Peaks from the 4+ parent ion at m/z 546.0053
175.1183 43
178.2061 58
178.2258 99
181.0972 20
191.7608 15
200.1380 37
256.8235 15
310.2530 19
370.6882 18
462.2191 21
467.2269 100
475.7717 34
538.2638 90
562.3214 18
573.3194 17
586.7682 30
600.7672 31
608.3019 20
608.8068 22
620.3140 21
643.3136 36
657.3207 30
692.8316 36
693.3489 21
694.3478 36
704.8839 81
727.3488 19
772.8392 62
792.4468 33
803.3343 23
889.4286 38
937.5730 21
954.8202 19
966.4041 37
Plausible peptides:
* YC(cam)EK(gg)RDPHLAC(cam)VAYER [strong]
PTMs: carbamidomethylation on C2, a diglycine remnant of ubiquitin on K4 and carbamidomethylation on C11 | Elemental formula: C92H141N29O29S2 | Error: +1.4 ppm | Matched intensity: 43% | Cleavages seen: 7 of 15 | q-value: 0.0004 | Observed mass: 2179.992 Da
What each peak is:
175.1183  y1
467.2269  y3
538.2638  y4
608.3019  y10 2+
966.4041  b6
600.7672  b8 2+
692.8316  b10 2+
462.2191  b10 3+
772.8392  b11 2+
620.3140  y5-NH3
643.3136  EK(gg)RD internal
608.8068  y10 2+ M+1

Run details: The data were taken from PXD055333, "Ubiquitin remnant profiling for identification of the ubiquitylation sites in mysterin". Sample source (organism): Homo sapiens. Digestion: trypsin. The mass spectrometer used was Orbitrap Fusion Lumos, with HCD as the fragmentation method.